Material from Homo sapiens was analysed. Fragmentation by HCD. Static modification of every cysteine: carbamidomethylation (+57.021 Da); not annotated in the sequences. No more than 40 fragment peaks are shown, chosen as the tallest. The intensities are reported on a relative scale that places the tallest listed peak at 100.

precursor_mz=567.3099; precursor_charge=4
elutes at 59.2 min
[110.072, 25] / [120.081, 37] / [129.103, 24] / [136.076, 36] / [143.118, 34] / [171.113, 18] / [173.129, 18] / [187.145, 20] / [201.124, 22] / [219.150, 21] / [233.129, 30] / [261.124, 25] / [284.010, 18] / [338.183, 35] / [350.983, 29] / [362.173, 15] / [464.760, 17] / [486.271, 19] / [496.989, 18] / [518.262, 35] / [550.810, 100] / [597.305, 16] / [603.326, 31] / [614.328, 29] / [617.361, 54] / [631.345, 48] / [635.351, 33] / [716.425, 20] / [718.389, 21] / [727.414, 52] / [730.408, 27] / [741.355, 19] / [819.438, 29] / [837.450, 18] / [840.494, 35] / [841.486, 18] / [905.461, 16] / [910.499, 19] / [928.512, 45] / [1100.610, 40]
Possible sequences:
1. SLHPTVTTISEPYIIQTHTK - very likely
Chemical formula: C102H164N26O32 | Precursor mass error: +4.4 ppm | Matched intensity: 52% | Bond coverage: 9 of 19 | Precursor neutral mass: 2265.210 Da | Order not fixed by the main ion series: S1-L2, P4-V6, I9-E11, P12-Y13, T17-K20
Peak identities: 110.07 -> imm(H), 129.10 -> y_1-H2O, 136.08 -> imm(Y), 173.13 -> a_2, 201.12 -> b_2, 233.13 -> internal PY-CO, 261.12 -> internal PY, 338.18 -> b_3, 486.27 -> y_4, 550.81 -> y_9^2, 597.31 -> y_5-NH3, 614.33 -> y_5, 635.35 -> b_6, 718.39 -> b_7-H2O, 727.41 -> y_6, 819.44 -> b_8-H2O, 837.45 -> b_8, 840.49 -> y_7, 1100.61 -> y_9